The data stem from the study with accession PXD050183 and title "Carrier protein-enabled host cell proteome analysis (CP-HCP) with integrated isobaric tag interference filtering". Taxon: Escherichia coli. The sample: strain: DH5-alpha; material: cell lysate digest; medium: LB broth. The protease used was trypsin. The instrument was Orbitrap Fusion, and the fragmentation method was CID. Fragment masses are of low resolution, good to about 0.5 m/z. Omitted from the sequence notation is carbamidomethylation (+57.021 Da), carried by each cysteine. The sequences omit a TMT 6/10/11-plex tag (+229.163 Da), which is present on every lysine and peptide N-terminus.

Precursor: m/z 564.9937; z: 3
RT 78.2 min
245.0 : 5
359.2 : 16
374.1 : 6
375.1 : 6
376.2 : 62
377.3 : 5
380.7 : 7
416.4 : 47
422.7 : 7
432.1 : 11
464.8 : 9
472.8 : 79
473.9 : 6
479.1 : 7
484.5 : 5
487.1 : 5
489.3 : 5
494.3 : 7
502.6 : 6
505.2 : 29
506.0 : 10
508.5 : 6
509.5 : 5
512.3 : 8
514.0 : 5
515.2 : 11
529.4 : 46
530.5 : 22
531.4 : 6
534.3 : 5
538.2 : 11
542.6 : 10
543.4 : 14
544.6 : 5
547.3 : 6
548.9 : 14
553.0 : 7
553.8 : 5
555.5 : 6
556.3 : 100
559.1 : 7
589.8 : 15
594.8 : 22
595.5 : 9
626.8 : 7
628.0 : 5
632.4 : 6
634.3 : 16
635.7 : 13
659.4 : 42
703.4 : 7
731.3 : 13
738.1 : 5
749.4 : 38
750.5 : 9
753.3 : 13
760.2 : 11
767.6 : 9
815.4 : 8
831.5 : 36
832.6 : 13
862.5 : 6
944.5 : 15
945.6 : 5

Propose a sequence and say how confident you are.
{"FAALAGAIDEEK": 0.99}

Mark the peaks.
* 359.2 = y1-NH3
* 375.1 = y4^2
* 376.2 = y1
* 380.7 = b6^2
* 416.4 = b7^2
* 472.8 = b8^2
* 505.2 = y2
* 506.0 = y2 iso1
* 594.8 = b10^2
* 632.4 = b4
* 634.3 = y3
* 703.4 = b5
* 731.3 = y4-H2O
* 749.4 = y4
* 750.5 = y4 iso1
* 831.5 = b7
* 832.6 = b7 iso1
* 862.5 = y5
* 944.5 = b8
* 945.6 = b8 iso1

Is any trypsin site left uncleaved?
It has none.

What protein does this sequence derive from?
Delta-aminolevulinic acid dehydratase (hemB, P0ACB2), residues 281 to 292.

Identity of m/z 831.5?
For m/z 831.5, the assignment is b7: the first 7 residues (FAALAGA), charge 1+.